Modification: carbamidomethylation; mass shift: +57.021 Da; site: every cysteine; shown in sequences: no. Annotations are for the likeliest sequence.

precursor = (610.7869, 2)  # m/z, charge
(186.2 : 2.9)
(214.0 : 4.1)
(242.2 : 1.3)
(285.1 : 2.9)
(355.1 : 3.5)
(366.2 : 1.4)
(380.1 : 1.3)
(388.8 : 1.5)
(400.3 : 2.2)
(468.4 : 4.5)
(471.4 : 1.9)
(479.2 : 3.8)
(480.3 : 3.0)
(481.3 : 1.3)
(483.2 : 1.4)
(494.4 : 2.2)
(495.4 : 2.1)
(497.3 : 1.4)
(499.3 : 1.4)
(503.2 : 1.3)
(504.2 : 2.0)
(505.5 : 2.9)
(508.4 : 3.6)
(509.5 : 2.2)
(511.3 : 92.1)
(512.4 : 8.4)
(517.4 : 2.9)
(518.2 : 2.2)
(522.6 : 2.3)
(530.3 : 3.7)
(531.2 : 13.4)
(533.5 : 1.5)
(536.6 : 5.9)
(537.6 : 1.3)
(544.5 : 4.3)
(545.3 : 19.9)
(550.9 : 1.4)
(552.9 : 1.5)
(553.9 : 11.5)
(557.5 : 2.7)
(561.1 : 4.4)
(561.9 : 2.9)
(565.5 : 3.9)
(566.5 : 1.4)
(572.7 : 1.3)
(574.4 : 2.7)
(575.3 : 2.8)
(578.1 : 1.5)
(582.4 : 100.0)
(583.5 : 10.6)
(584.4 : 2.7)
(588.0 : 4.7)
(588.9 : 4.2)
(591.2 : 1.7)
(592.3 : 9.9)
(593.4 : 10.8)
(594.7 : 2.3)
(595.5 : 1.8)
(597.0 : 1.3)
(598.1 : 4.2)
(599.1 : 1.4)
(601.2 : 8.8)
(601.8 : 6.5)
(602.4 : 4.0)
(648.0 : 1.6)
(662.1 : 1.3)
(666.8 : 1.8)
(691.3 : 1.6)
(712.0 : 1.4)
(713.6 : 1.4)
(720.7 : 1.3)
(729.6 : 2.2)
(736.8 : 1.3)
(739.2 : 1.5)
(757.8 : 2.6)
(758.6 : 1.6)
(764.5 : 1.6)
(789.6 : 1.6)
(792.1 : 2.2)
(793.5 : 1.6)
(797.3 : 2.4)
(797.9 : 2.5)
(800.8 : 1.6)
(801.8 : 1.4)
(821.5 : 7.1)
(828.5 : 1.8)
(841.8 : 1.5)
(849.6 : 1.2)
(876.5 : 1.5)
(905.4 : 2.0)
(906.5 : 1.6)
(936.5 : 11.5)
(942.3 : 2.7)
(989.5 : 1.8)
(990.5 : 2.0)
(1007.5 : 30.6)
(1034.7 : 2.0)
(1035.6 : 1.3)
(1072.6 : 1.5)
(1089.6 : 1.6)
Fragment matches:
ion	m/z
y4	530.3
y5 +A	601.2
y7 +GY	821.5
y8 +D	936.5
y9 +A	1007.5
y10^2 +V	553.9
b4	400.3
b9	942.3
y9-NH3	990.5
a2	186.2
a6	592.3
Candidates, best first:
#1 NVADGYAHNFL, 99%
Modified residues: none
Calculated monoisotopic mass: 1219.5622 Da
Precursor mass error: -2.4 ppm
Intensity explained: 17%
Bonds covered: 7 of 10
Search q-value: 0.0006
Taxon: Bacillus subtilis
Precursor neutral mass: 1219.559 Da
Order not fixed by the main ion series: G5-Y6, H8-N9, F10-L11

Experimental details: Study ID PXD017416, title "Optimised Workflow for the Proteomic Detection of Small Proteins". The origin of the sample is Bacillus subtilis subsp. subtilis str. 168. Experimental condition: strain: 168 trp+; material: cells (intracellular proteins); extract: Lys-C digest; method: LTQ Orbitrap Elite, CID. Method used for fragmentation: CID. Fragment m/z values are accurate only to about 0.5.